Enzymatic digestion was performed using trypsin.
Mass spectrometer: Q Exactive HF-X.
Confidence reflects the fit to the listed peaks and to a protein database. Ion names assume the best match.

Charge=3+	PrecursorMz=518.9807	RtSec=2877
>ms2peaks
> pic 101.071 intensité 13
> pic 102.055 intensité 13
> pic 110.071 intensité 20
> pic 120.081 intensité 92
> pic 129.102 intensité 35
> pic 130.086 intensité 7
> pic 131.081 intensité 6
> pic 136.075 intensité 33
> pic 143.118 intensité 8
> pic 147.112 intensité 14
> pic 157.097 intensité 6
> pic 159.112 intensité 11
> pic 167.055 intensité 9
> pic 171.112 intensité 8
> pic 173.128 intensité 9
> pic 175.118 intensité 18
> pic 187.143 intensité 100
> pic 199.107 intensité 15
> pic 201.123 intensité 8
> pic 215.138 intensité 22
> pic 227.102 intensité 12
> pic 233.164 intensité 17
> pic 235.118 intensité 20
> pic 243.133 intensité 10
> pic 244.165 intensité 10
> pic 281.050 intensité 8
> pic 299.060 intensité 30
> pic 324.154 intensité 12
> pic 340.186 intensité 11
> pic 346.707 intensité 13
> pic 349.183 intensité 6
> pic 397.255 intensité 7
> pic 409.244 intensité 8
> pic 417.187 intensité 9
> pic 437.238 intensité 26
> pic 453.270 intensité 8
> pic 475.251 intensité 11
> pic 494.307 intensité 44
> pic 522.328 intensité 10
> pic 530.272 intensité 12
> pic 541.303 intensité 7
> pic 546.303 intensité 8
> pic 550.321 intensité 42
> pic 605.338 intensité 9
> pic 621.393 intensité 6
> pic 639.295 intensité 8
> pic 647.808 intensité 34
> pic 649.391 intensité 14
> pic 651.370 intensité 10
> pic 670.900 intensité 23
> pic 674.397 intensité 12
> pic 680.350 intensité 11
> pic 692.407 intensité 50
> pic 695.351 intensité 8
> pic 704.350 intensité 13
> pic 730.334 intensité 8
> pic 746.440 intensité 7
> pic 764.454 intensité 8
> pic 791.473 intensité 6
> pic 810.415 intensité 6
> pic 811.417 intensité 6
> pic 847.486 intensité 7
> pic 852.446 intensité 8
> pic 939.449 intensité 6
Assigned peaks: 147.112 = y1+; 397.255 = y3+; 494.307 = y4+; 692.407 = y6+; 346.707 = y6++; 791.473 = y7+; 670.900 = y12++; 215.138 = b2+; 409.244 = b4+; 651.370 = b6+; 764.454 = b7+; 129.102 = y1-H2O+; 130.086 = y1-NH3+; 674.397 = y6-H2O+; 746.440 = b7-H2O+; 187.143 = a2+; 324.154 = internal-PPE; 340.186 = internal-PEL; 437.238 = internal-LPPE; 453.270 = internal-PELL; 546.303 = internal-PTPHL; 550.321 = internal-PPELL; 649.391 = internal-PPELLV; 102.055 = Imm-E; 110.071 = Imm-H
First choice: TLPPELLVPTPHLK (prob. 99%)
Molecular formula: C74H123N17O19; Precursor error: +1.4 ppm; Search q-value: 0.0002; Measured neutral mass: 1553.920 Da; Residues the ladder does not order: T1-L2, E5-L6, P9-T10, H12-L13